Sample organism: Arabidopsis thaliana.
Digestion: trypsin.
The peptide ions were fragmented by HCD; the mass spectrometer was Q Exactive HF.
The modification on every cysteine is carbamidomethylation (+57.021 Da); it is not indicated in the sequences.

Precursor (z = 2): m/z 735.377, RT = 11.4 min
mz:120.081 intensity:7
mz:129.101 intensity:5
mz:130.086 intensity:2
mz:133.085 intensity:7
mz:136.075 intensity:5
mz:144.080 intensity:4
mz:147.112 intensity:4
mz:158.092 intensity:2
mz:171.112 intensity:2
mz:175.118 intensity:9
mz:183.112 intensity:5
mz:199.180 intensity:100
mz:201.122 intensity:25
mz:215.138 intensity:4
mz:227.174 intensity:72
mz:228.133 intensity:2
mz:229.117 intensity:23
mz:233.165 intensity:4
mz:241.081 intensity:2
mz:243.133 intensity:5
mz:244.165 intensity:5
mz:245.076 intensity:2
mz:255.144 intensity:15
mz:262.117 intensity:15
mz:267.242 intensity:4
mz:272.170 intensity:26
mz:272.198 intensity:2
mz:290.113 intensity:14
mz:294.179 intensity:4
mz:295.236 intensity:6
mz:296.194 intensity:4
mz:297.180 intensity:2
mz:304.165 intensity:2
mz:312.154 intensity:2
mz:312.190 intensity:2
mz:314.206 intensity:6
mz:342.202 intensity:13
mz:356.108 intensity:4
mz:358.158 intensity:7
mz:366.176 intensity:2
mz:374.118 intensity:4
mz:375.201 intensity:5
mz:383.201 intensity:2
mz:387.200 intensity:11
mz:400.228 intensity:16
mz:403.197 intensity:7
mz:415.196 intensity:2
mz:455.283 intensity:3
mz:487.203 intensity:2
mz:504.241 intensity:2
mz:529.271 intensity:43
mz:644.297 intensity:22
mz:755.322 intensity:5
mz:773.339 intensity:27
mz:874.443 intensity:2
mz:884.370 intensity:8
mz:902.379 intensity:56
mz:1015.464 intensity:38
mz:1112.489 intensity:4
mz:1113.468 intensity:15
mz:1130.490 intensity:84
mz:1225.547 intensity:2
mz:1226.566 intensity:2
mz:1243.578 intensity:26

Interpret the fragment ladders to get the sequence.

Precursor (2+) at m/z 735.377: neutral mass 1468.739 Da.

The y-ion series, read from the C-terminus, with a start of 19.018 (water plus a proton):
y1 175.118: +156.100 = R
y2 272.170: +97.052 = P
y3 400.228: +128.058 = Q
y4 529.271: +129.043 = E
y5 644.297: +115.026 = D
y6 773.339: +129.042 = E
y7 902.379: +129.040 = E
y8 1015.464: +113.085 = L/I
y9 1130.490: +115.026 = maybe D
y10 1243.578: +113.088 = L/I
MH+ minus the last y ion: 226.17 = maybe L/I + L/I

b fragments, read from the N-terminus, starting with one proton (1.007):
b2 227.174: +226.167 = maybe L/I + L/I
b4 455.283: +228.109 = possibly D + L/I, or E + V, or M + P (order not shown)

Result: [gap 226.167]L[gap 115.026]LEEDEQPR, incomplete where a mass is shown. Leu and Ile weigh the same, so both are written L.

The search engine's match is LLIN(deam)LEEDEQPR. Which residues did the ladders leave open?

LL accounts for the 226.167 gap (calc. 226.168).
N(deam) accounts for the 115.026 gap (calc. 115.027).
The whole peptide comes to 1468.741 Da, against 1468.739 measured.

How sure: near certain
Fragment assignments:
ion	m/z
y(1)	175.118
y(2)	272.170
y(3)	400.228
y(4)	529.271
y(5)	644.297
y(6)	773.339
y(7)	902.379
y(8)	1015.464
y(9)	1130.490
y(10)	1243.578
b(2)	227.174
b(4)	455.283
y(1)-NH3	158.092
y(2)-NH3	255.144
y(3)-NH3	383.201
y(6)-H2O	755.322
y(7)-H2O	884.370
y(9)-H2O	1112.489
y(9)-NH3	1113.468
a(2)	199.180
internal IN(deam)-CO	201.122
internal LE-CO	215.138
internal IN(deam)	229.117
internal LE	243.133
internal ED	245.076
internal LIN(deam)	342.202
internal EED-H2O	356.108
internal N(deam)LE	358.158
internal EED	374.118
internal N(deam)LEE	487.203